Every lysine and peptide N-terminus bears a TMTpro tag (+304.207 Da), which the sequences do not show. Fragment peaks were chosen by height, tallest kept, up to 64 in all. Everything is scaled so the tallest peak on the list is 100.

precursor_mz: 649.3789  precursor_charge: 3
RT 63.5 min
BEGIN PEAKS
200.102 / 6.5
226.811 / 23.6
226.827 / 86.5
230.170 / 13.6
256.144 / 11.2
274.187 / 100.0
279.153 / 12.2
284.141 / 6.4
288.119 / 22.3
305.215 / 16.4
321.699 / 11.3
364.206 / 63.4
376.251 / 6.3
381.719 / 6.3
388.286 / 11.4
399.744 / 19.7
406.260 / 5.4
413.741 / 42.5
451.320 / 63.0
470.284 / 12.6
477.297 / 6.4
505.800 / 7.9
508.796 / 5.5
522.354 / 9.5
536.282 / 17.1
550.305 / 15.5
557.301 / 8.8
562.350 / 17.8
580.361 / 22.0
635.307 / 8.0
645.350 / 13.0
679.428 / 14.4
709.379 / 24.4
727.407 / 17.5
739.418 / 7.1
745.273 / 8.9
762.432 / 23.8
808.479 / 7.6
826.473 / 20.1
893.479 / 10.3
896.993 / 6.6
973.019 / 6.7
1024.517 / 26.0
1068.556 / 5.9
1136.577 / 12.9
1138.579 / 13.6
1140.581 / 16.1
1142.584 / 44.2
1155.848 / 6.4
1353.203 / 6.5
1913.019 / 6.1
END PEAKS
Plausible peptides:
- HDIGVIAQEVEK - 0.99
Mods: only the fixed ones
Share of listed intensity explained: 34%
Protein: Phage related tail fibre protein (Bd2565, Q6MK48)
Protein positions: 1078-1089
Labelled peaks:
364.206	b4^2
451.320	y1
413.741	b5^2
580.361	y2
826.473	b5
562.350	y2-18
727.407	b4
305.215	whole tag
679.428	y3
470.284	b6^2
279.153	b2^2
557.301	b2
505.800	b7^2
808.479	y4

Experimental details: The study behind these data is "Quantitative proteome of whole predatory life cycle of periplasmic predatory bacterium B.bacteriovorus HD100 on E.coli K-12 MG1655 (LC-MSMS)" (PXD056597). Origin (species): Bdellovibrio bacteriovorus HD100. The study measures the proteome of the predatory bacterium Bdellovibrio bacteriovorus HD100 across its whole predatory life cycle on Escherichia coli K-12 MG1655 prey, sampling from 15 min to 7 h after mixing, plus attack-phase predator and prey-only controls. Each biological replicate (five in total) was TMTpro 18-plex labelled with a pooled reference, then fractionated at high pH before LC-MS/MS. The sample: strain: HD100 and K-12 MG1655; material: cell pellet; genotype: wild type; medium: Ca/HEPES buffer. Enzymatic digestion was performed using trypsin. MS used: Orbitrap Fusion Lumos.